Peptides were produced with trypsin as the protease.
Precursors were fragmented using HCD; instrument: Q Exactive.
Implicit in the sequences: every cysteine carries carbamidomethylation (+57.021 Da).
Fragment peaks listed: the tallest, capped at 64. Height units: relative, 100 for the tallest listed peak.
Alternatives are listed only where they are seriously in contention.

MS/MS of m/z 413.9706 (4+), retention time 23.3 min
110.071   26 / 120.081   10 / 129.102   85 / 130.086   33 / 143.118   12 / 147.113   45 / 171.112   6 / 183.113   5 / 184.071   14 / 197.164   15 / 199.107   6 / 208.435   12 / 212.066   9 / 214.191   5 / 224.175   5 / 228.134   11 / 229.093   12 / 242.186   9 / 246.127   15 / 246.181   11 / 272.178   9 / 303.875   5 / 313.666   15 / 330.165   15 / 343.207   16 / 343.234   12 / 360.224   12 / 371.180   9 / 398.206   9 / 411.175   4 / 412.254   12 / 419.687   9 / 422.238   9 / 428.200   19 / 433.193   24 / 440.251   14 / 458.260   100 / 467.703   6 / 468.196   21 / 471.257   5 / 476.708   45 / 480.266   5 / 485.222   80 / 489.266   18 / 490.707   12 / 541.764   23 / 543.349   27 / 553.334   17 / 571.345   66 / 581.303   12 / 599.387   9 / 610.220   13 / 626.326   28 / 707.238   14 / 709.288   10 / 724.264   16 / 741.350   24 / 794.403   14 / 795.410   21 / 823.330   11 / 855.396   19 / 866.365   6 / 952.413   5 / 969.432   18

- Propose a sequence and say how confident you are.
  KLTDIINNDHENVK
Confidence: 99%

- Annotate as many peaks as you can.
  458.260 is b4, 129.102 is y1-H2O, 485.222 is y8(2+), 571.345 is b5, 476.708 is y8-NH3(2+), 147.113 is y1, 130.086 is y1-NH3, 626.326 is y5, 543.349 is a5, 110.071 is immonium H, 741.350 is y6, 541.764 is y9(2+), 428.200 is y7(2+), 855.396 is y7, 489.266 is y4, 969.432 is y8, 553.334 is b5-H2O, 313.666 is y5(2+), 330.165 is LTD internal, 440.251 is b4-H2O, 360.224 is y3, 343.234 is b3, 229.093 is NN internal, 228.134 is IN internal, 246.181 is y2, 242.186 is b2, 371.180 is y6(2+), 419.687 is y7-NH3(2+), 952.413 is y8-NH3, 471.257 is y4-H2O, 214.191 is a2, 224.175 is b2-H2O

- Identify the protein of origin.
  Glycerol-3-phosphate dehydrogenase 1-like protein (GPD1L, Q8N335), residues 51 to 64.

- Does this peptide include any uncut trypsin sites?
  n = 1; after K1.

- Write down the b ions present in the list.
  b2, b3, b4 and b5.